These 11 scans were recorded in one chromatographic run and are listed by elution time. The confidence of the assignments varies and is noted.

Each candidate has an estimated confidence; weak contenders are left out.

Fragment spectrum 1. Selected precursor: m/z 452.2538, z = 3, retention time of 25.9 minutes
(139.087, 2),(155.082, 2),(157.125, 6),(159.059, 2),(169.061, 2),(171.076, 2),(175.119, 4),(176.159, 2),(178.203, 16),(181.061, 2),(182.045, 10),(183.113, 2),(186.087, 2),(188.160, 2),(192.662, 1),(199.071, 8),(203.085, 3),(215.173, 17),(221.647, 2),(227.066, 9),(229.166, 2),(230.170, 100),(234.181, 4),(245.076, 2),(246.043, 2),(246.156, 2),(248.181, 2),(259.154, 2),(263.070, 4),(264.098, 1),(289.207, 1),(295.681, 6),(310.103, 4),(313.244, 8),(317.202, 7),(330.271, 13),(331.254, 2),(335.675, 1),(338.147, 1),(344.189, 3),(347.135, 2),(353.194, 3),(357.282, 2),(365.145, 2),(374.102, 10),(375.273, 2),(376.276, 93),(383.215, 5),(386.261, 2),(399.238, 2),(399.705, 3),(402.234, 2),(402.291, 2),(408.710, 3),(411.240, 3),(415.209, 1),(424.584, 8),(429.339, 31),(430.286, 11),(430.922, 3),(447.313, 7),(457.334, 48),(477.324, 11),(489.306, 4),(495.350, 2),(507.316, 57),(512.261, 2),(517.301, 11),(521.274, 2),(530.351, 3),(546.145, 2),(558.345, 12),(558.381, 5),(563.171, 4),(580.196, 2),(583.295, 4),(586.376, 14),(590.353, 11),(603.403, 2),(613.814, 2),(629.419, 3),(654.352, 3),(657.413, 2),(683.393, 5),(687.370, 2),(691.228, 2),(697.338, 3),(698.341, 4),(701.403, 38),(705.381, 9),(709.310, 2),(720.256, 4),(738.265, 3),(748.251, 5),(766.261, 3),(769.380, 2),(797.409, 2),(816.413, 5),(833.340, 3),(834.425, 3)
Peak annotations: 175.119 (y1), 246.156 (y2), 383.215 (y3), 512.261 (y4), 583.295 (y5), 697.338 (y6), 317.202 (b1), 430.286 (b2), 558.345 (b3), 657.413 (b4), 289.207 (a1), 402.291 (a2), 530.351 (a3), 629.419 (a4), 230.170 (whole tag), 698.341 (y6 isotope)
Peptide call: (tmt)-SLQVNAEHAR isolated at M+1
Match probability: 0.90
Share of listed intensity explained: 22%
Organism: Mus musculus

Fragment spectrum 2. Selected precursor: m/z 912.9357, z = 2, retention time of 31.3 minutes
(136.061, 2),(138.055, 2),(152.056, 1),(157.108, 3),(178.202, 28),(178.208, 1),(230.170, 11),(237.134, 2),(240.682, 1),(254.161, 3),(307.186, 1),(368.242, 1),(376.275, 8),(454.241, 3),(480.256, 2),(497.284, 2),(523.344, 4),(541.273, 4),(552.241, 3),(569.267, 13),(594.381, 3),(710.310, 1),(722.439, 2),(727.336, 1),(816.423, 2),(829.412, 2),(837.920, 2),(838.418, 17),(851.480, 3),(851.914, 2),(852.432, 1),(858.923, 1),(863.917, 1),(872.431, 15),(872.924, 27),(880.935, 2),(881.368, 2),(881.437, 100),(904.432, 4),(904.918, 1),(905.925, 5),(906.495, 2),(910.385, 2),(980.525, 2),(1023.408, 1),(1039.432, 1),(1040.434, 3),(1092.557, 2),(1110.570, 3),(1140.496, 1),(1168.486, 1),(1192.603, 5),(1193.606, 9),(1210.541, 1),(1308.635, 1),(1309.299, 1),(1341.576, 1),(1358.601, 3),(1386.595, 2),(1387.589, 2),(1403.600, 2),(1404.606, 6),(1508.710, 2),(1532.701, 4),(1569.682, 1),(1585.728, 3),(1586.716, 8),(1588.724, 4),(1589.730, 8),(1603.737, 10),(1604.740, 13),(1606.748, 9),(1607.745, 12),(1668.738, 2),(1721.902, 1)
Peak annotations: 376.275 (y1), 523.344 (y2), 594.381 (y3), 722.439 (y4), 851.480 (y5), 980.525 (y6), 254.161 (b2), 454.241 (b4), 569.267 (b5), 1192.603 (y8-CH4SO), 237.134 (b2-NH3), 307.186 (b3-H2O), 552.241 (b5-NH3), 910.385 (b8-CH4SO), 1039.432 (b9-CH4SO), 541.273 (a5), 880.935 (precursor-CH4SO^2), 230.170 (whole tag)
Peptide call: RPAEDM(ox)EEEQAFK(tmt)
Match probability: 0.90
Share of listed intensity explained: 17%
Organism: Mus musculus

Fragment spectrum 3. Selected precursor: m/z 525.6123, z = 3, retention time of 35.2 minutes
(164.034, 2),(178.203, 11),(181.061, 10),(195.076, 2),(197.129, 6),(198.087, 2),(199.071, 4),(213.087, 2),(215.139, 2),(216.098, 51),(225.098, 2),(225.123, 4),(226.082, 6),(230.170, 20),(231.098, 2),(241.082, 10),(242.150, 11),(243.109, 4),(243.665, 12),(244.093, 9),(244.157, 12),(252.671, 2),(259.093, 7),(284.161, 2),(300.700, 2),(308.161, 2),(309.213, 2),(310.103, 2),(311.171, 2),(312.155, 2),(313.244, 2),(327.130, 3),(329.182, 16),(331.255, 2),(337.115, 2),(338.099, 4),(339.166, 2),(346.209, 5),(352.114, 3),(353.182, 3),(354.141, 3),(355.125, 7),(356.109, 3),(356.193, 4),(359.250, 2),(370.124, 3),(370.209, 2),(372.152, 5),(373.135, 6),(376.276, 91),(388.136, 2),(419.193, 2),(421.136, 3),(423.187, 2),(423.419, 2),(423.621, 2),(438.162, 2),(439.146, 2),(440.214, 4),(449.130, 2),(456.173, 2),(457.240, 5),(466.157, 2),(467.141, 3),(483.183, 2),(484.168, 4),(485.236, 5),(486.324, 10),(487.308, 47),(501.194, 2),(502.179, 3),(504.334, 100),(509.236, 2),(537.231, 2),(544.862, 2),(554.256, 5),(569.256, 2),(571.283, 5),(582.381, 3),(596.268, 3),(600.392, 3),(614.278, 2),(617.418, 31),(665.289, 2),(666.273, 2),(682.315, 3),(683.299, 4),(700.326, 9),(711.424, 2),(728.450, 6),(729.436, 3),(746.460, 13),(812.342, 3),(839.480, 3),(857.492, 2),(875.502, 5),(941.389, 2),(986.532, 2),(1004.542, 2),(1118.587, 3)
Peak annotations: 376.276 (y1), 504.334 (y2), 252.671 (y2^2), 617.418 (y3), 309.213 (y3^2), 746.460 (y4), 875.502 (y5), 1004.542 (y6), 1118.587 (y7), 216.098 (b2), 329.182 (b3), 457.240 (b4), 571.283 (b5), 700.326 (b6), 359.250 (y1-NH3), 486.324 (y2-H2O), 487.308 (y2-NH3), 244.157 (y2-NH3^2), 600.392 (y3-NH3), 300.700 (y3-NH3^2), 728.450 (y4-H2O), 729.436 (y4-NH3), 857.492 (y5-H2O), 986.532 (y6-H2O), 198.087 (b2-H2O), 199.071 (b2-NH3), 311.171 (b3-H2O), 312.155 (b3-NH3), 440.214 (b4-NH3), 554.256 (b5-NH3), 682.315 (b6-H2O), 683.299 (b6-NH3), 812.342 (b7-NH3), 941.389 (b8-NH3), 226.082 (internal-NE-H2O), 231.098 (internal-EE-CO), 241.082 (internal-EE-H2O), 242.150 (internal-QL), 243.109 (internal-QN), 244.093 (internal-NE), 259.093 (internal-EE), 354.141 (internal-QNE-H2O), 355.125 (internal-NEE-H2O), 356.193 (internal-LQN), 370.124 (internal-EEE-H2O), 370.209 (internal-QLQ), 372.152 (internal-QNE), 373.135 (internal-NEE), 388.136 (internal-EEE), 485.236 (internal-LQNE), 501.194 (internal-QNEE), 502.179 (internal-NEEE), 230.170 (whole tag)
Peptide call: SQLQNEEELQK(tmt)
Match probability: 0.99
Share of listed intensity explained: 80%
Organism: Mus musculus

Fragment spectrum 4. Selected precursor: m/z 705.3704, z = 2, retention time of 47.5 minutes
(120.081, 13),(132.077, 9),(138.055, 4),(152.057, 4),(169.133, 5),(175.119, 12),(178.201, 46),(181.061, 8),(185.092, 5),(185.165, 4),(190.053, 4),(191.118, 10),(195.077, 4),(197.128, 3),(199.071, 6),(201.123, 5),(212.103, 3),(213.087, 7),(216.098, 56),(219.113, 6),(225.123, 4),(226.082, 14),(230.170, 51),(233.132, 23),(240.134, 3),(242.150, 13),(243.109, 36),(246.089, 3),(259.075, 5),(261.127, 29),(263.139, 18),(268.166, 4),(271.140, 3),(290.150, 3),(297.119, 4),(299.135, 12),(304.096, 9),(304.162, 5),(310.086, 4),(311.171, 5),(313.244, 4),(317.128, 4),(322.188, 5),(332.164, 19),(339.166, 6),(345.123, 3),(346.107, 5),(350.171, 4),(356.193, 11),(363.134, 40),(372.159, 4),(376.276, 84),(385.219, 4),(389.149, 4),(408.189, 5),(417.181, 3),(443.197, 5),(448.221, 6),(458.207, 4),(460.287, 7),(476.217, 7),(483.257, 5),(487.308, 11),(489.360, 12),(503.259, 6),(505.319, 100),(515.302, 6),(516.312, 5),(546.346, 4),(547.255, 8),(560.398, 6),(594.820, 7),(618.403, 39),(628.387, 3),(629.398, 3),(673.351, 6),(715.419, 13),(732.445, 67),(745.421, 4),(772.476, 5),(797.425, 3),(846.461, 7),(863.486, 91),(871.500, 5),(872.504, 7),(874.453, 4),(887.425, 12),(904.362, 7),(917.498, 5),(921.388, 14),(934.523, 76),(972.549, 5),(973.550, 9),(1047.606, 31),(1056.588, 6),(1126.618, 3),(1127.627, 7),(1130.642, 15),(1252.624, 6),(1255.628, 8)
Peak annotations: 376.276 (y1), 505.319 (y2), 618.403 (y3), 732.445 (y4), 863.486 (y5), 934.523 (y6), 1047.606 (y7), 216.098 (b2), 363.134 (b3), 476.217 (b4), 547.255 (b5), 487.308 (y2-H2O), 715.419 (y4-NH3), 846.461 (y5-NH3), 917.498 (y6-NH3), 515.302 (y7-H2O^2), 1130.642 (y8-CH4SO), 199.071 (b2-NH3), 299.135 (b3-CH4SO), 345.123 (b3-H2O), 346.107 (b3-NH3), 458.207 (b4-H2O), 483.257 (b5-CH4SO), 448.221 (a4), 233.132 (internal-M(ox)L-CO), 246.089 (internal-MN), 261.127 (internal-M(ox)L), 317.128 (internal-AMN), 332.164 (internal-M(ox)LA), 230.170 (whole tag)
Peptide call: SQM(ox)LAMNIEK(tmt)
Match probability: 0.99
Share of listed intensity explained: 62%
Organism: Mus musculus

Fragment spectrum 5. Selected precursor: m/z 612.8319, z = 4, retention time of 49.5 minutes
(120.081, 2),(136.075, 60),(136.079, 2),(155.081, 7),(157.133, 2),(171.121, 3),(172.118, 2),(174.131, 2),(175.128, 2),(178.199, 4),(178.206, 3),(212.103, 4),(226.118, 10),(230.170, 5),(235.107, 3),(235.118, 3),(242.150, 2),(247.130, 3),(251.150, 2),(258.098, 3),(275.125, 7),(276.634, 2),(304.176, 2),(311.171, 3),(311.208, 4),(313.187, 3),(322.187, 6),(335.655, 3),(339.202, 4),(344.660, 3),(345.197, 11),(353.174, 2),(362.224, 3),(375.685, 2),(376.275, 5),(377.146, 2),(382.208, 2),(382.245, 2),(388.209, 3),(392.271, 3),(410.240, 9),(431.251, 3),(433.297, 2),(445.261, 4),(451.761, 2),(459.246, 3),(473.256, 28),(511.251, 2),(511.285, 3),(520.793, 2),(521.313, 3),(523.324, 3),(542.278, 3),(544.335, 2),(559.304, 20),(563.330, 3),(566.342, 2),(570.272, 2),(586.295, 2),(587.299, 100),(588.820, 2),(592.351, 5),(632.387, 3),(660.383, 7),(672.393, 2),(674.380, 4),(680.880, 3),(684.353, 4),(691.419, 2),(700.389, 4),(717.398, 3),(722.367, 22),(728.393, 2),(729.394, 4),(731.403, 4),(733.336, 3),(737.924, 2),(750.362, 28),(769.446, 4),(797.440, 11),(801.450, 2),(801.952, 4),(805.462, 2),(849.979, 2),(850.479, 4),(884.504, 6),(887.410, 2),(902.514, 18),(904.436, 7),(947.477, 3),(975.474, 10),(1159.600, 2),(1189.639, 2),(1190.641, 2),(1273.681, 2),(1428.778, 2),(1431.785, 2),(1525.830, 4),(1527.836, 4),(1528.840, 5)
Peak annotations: none
Peptide call: no confident match

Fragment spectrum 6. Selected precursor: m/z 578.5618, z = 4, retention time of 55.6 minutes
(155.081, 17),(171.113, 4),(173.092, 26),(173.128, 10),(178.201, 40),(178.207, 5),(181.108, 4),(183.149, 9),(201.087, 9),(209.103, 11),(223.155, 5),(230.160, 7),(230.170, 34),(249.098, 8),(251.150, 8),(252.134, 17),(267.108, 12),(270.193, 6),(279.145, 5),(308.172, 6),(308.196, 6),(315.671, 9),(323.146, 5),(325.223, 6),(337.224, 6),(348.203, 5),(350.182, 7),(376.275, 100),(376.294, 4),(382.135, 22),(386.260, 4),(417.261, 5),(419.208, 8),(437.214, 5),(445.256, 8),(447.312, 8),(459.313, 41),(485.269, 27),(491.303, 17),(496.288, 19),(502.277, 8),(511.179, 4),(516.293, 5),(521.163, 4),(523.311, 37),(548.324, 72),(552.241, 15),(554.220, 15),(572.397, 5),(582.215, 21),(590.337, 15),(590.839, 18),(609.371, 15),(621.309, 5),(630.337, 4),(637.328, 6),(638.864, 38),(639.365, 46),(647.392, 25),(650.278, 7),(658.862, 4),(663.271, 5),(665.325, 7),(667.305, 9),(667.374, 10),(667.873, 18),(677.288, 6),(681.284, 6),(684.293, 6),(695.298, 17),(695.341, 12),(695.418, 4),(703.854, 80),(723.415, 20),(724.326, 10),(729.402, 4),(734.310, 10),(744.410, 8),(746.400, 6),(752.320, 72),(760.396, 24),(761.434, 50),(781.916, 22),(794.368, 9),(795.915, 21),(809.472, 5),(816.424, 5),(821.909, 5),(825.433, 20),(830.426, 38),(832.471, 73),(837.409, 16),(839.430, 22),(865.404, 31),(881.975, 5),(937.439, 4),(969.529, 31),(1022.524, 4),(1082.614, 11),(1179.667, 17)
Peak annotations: 376.275 (y1), 491.303 (y2), 548.324 (y3), 647.392 (y4), 761.434 (y5), 832.471 (y6), 969.529 (y7), 485.269 (y7^2), 1082.614 (y8), 1179.667 (y9), 590.337 (y9^2), 638.864 (y10^2), 667.374 (y11^2), 445.256 (y11^3), 201.087 (b2), 582.215 (b5), 695.298 (b6), 752.320 (b7), 865.404 (b8), 744.410 (y5-NH3), 658.862 (y11-NH3^2), 677.288 (b6-H2O), 734.310 (b7-H2O), 173.092 (a2), 554.220 (a5), 667.305 (a6), 724.326 (a7), 837.409 (a8), 155.081 (internal-GP), 171.113 (internal-LG), 181.108 (internal-HA-CO), 209.103 (internal-HA), 223.155 (internal-HL-CO), 249.098 (internal-EH-H2O), 251.150 (internal-HL), 252.134 (internal-GPP), 267.108 (internal-EH), 308.172 (internal-HLG), 308.196 (internal-PPI), 323.146 (internal-HAN), 348.203 (internal-PIH), 382.135 (internal-DEH), 437.214 (internal-EHLG), 511.179 (internal-EDEH), 516.293 (internal-PPIHA), 630.337 (internal-PPIHAN), 230.170 (whole tag), 590.839 (y9^2 isotope), 639.365 (y10^2 isotope)
Peptide call: AEDEHLGILGPPIHANVGDK(tmt)
Match probability: 0.99
Share of listed intensity explained: 60%
Organism: Mus musculus

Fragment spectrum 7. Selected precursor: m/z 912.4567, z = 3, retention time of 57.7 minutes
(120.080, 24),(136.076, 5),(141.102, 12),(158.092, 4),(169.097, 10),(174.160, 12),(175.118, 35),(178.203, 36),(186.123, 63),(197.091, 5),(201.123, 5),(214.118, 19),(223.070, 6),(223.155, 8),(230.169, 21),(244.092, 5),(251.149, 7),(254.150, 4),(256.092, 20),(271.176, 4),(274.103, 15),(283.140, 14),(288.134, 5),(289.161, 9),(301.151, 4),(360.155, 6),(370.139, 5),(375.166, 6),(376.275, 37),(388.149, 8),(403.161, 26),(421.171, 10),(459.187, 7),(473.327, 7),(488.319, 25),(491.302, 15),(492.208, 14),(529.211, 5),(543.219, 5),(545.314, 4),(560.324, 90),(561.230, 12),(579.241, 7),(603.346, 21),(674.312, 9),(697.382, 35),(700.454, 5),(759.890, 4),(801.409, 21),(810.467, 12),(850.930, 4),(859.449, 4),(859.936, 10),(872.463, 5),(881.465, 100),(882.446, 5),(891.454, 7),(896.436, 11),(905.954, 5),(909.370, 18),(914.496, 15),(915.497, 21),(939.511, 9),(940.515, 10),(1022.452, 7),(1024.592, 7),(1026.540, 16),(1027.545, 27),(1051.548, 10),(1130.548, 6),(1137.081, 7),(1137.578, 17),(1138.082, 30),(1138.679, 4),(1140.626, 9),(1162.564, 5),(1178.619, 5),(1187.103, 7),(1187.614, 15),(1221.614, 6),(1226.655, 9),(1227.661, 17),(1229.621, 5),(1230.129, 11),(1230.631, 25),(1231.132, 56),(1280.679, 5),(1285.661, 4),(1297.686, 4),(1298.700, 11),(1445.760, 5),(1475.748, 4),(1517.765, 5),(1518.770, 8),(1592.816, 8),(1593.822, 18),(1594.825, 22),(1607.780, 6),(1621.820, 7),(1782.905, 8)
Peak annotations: 175.118 (y1), 488.319 (y4), 603.346 (y5), 214.118 (b2), 301.151 (b3), 158.092 (y1-NH3), 271.176 (y2-NH3), 801.409 (y7-CH4SO), 914.496 (y8-CH4SO), 1051.548 (y9-CH4SO), 197.091 (b2-NH3), 283.140 (b3-H2O), 1285.661 (b13-NH3), 186.123 (a2), 120.080 (immonium F), 136.076 (immonium Y)
Peptide call: NVSVTAYRPLGGSGGGFHLM(ox)DDTVIR
Match probability: 0.60

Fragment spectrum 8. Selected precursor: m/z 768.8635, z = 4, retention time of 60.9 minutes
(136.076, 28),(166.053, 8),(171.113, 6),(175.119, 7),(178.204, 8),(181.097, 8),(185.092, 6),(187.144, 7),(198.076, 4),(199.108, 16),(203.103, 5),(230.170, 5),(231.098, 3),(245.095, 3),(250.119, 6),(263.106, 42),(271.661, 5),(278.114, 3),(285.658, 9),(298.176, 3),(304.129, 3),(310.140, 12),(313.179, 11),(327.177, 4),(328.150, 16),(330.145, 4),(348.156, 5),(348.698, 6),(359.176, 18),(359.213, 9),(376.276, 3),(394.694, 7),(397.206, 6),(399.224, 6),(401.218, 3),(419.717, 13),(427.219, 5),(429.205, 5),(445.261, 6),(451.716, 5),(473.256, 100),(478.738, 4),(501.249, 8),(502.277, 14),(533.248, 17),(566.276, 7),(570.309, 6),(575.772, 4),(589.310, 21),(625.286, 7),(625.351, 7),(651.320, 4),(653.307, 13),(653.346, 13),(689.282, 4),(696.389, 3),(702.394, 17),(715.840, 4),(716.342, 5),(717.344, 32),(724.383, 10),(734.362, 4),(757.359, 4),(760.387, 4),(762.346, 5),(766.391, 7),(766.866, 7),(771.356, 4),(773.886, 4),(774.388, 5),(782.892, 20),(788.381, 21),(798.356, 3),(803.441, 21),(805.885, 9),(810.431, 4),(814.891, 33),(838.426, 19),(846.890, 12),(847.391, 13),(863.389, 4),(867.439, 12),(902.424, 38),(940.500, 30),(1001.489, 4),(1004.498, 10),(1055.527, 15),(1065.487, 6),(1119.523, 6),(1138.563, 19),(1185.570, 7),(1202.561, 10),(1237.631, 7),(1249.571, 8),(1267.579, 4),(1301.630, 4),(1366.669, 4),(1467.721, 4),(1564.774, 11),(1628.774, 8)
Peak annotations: 175.119 (y1), 798.356 (y13^2), 846.890 (y14^2), 359.213 (b1), 473.256 (b2), 570.309 (b3), 717.344 (b4), 788.381 (b5), 902.424 (b6), 1065.487 (b7), 1267.579 (b9), 653.346 (b4-CH4SO), 724.383 (b5-CH4SO), 771.356 (b5-NH3), 838.426 (b6-CH4SO), 1001.489 (b7-CH4SO), 1249.571 (b9-H2O), 445.261 (a2), 760.387 (a5), 298.176 (internal-ISP), 310.140 (internal-PTE-H2O), 328.150 (internal-PTE), 399.224 (internal-TISP), 427.219 (internal-PTEV), 136.076 (immonium Y), 230.170 (whole tag), 847.391 (y14^2 isotope)
Peptide call: (tmt)-ENPM(ox)ANYTTIPTEVM(diox)DHTISPFMR
Match probability: 0.55
Close rivals: (tmt)-ENPM(ox)ANYTTIPTEVMDHTISPFM(diox)R, 0.35
These differ only in where the modification sits.
Organism: Mus musculus

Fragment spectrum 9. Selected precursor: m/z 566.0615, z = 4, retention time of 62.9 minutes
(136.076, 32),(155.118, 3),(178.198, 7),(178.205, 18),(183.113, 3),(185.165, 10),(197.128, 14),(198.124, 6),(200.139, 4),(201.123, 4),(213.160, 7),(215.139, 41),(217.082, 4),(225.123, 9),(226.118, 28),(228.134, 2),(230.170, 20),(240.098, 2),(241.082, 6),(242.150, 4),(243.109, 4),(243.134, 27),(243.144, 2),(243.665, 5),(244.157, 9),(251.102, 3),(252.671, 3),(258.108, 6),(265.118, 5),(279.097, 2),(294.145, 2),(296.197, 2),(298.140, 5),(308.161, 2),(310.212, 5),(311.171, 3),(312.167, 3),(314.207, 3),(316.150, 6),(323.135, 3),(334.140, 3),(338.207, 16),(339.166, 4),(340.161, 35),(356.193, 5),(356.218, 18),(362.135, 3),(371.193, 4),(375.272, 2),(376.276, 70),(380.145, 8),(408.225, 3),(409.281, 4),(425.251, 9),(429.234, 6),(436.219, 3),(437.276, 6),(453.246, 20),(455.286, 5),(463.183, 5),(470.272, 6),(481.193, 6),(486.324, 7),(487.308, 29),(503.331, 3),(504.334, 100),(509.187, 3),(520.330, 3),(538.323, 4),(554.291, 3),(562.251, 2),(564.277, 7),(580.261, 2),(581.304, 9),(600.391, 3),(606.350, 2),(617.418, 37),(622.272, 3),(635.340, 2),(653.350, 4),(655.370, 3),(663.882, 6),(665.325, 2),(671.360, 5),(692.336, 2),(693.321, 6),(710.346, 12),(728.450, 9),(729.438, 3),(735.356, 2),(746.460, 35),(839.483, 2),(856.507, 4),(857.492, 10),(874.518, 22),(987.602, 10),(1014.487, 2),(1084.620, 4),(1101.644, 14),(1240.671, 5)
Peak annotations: 376.276 (y1), 504.334 (y2), 252.671 (y2^2), 617.418 (y3), 746.460 (y4), 874.518 (y5), 987.602 (y6), 1101.644 (y7), 663.882 (y9^2), 243.134 (b2), 356.218 (b3), 455.286 (b4), 671.360 (b6), 486.324 (y2-H2O), 487.308 (y2-NH3), 244.157 (y2-NH3^2), 600.391 (y3-NH3), 728.450 (y4-H2O), 729.438 (y4-NH3), 856.507 (y5-H2O), 857.492 (y5-NH3), 1084.620 (y7-NH3), 606.350 (y8-H2O^2), 655.370 (y9-NH3^2), 225.123 (b2-H2O), 338.207 (b3-H2O), 437.276 (b4-H2O), 538.323 (b5-H2O), 653.350 (b6-H2O), 215.139 (a2), 183.113 (internal-VT-H2O), 185.165 (internal-IV-CO), 198.124 (internal-PQ-CO), 200.139 (internal-NL-CO), 201.123 (internal-VT), 213.160 (internal-IV), 217.082 (internal-TD), 226.118 (internal-PQ), 228.134 (internal-NL), 240.098 (internal-QE-H2O), 242.150 (internal-LQ), 243.109 (internal-QN), 251.102 (internal-DY-CO), 258.108 (internal-QE), 265.118 (internal-YT), 279.097 (internal-DY), 296.197 (internal-IVT-H2O), 298.140 (internal-VTD-H2O), 314.207 (internal-IVT), 316.150 (internal-VTD), 340.161 (internal-PQN), 356.193 (internal-QNL), 362.135 (internal-TDY-H2O), 371.193 (internal-LQE), 380.145 (internal-TDY), 429.234 (internal-IVTD), 453.246 (internal-PQNL), 481.193 (internal-TDYT), 581.304 (internal-PQNLQ), 710.346 (internal-PQNLQE), 136.076 (immonium Y), 230.170 (whole tag)
Peptide call: EIIVTDYTPQNLQELQK(tmt)
Match probability: 0.99
Share of listed intensity explained: 83%
Organism: Mus musculus

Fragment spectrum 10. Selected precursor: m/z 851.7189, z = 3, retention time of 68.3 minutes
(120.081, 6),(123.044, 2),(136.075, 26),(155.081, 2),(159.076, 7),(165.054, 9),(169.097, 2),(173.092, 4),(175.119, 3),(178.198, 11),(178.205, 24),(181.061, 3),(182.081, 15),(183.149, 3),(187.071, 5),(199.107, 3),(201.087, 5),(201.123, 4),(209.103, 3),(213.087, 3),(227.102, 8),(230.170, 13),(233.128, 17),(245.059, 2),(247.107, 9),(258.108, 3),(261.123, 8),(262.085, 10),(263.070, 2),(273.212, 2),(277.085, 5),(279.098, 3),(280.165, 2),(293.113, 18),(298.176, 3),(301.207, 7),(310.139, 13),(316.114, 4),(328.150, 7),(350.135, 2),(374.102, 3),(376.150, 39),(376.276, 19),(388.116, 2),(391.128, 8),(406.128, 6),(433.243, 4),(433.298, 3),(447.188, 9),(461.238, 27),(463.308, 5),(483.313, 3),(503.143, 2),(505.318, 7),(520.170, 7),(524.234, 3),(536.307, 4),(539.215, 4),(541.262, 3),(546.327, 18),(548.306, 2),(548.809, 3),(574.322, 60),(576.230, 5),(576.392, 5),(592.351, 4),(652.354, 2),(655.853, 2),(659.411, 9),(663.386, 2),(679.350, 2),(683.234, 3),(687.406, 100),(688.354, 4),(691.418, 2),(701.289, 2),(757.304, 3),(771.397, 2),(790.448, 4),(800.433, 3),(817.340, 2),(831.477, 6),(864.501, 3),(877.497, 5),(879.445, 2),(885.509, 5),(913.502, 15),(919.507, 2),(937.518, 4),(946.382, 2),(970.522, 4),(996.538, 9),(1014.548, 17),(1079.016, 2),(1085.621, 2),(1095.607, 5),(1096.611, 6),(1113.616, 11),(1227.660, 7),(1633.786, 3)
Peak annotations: 182.081 (y1), 757.304 (y6), 301.207 (b1), 461.238 (b2), 574.322 (b3), 687.406 (b4), 913.502 (b6), 1014.548 (b7), 1113.616 (b8), 1227.660 (b9), 293.113 (y2-H2O), 996.538 (b7-H2O), 1095.607 (b8-H2O), 273.212 (a1), 433.243 (a2), 546.327 (a3), 659.411 (a4), 885.509 (a6), 1085.621 (a8), 159.076 (internal-DA-CO), 173.092 (internal-AE-CO), 187.071 (internal-DA), 199.107 (internal-PE-CO), 201.087 (internal-AE), 201.123 (internal-TV), 227.102 (internal-PE), 233.128 (internal-YP-CO), 261.123 (internal-YP), 262.085 (internal-NM(ox)), 277.085 (internal-M(ox)E), 279.098 (internal-YD), 310.139 (internal-PET-H2O), 316.114 (internal-DAE), 328.150 (internal-PET), 350.135 (internal-YDA), 376.150 (internal-PYD), 388.116 (internal-M(ox)EE-H2O), 391.128 (internal-NM(ox)E), 406.128 (internal-M(ox)EE), 447.188 (internal-PYDA), 520.170 (internal-NM(ox)EE), 539.215 (internal-YPYD), 541.262 (internal-PETVN), 576.230 (internal-PYDAE), 136.075 (immonium Y), 230.170 (whole tag), 1096.611 (b8-H2O isotope)
Peptide call: (tmt)-AC(cam)LLPETVNM(ox)EEYPYDAEY isolated at M+1
Match probability: 0.99
Share of listed intensity explained: 72%
Organism: Mus musculus

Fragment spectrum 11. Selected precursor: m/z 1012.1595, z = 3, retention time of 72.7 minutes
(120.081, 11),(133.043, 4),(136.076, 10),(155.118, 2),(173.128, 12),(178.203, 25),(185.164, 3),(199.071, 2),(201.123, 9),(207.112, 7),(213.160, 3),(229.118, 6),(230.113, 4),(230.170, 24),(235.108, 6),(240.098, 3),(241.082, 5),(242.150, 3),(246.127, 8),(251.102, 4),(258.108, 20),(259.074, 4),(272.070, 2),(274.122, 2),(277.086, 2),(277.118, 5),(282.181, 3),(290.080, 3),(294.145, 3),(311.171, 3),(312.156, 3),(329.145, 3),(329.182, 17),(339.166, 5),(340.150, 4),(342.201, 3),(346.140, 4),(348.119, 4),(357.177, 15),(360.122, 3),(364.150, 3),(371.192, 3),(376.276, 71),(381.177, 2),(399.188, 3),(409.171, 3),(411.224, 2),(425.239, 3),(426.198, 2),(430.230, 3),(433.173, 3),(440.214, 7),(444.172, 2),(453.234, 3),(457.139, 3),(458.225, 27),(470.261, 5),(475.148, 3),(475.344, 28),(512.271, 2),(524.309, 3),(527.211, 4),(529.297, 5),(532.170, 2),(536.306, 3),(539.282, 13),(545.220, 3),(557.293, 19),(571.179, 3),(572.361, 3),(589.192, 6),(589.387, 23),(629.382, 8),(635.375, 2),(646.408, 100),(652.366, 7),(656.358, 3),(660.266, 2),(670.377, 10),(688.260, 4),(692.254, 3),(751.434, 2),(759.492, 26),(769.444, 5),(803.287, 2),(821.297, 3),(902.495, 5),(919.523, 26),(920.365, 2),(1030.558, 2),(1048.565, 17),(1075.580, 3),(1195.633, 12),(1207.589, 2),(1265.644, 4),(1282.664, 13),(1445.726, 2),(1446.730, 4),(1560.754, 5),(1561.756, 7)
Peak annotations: 376.276 (y1), 475.344 (y2), 589.387 (y3), 646.408 (y4), 759.492 (y5), 919.523 (y6), 1048.565 (y7), 1195.633 (y8), 1282.664 (y9), 1445.726 (y10), 1560.754 (y11), 201.123 (b2), 329.182 (b3), 458.225 (b4), 557.293 (b5), 670.377 (b6), 769.444 (b7), 572.361 (y3-NH3), 629.382 (y4-NH3), 902.495 (y6-NH3), 1030.558 (y7-H2O), 1265.644 (y9-NH3), 311.171 (b3-H2O), 312.156 (b3-NH3), 440.214 (b4-H2O), 539.282 (b5-H2O), 652.366 (b6-H2O), 751.434 (b7-H2O), 173.128 (a2), 430.230 (a4), 529.297 (a5), 185.164 (internal-VL-CO), 207.112 (internal-SF-CO), 213.160 (internal-VL), 229.118 (internal-EV), 230.113 (internal-QE-CO), 235.108 (internal-SF), 240.098 (internal-QE-H2O), 242.150 (internal-IQ), 246.127 (internal-C(cam)I-CO), 251.102 (internal-YS), 258.108 (internal-QE), 259.074 (internal-EM(ox)-H2O), 272.070 (internal-EC(cam)-H2O), 274.122 (internal-C(cam)I), 277.086 (internal-EM(ox)), 277.118 (internal-FE), 290.080 (internal-EC(cam)), 329.145 (internal-DGGV), 339.166 (internal-QEV-H2O), 342.201 (internal-EVL), 346.140 (internal-SFE-H2O), 357.177 (internal-QEV), 364.150 (internal-SFE), 371.192 (internal-IQE), 470.261 (internal-IQEV), 527.211 (internal-YSFE), 120.081 (immonium F), 133.043 (immonium C(cam)), 136.076 (immonium Y), 230.170 (whole tag), 1446.730 (y10 isotope), 1561.756 (y11 isotope)
Peptide call: SIQEVLVEM(ox)TDGGVDYSFEC(cam)IGNVK(tmt)
Match probability: 0.99
Share of listed intensity explained: 84%
Organism: Mus musculus

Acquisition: Species of origin: Mus musculus. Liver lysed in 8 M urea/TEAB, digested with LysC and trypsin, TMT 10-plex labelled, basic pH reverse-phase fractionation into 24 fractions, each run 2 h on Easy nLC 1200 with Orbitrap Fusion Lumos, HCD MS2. Sample details: run type: fraction series; material: liver; genotype: Hlcs floxed; time: 24 h fasted; tmt mix: eGFP-injected control and iCre-injected Hlcs liver knockout; fraction: 18. Digestion enzyme: trypsin. The instrument was Orbitrap Fusion Lumos, and the fragmentation method was HCD.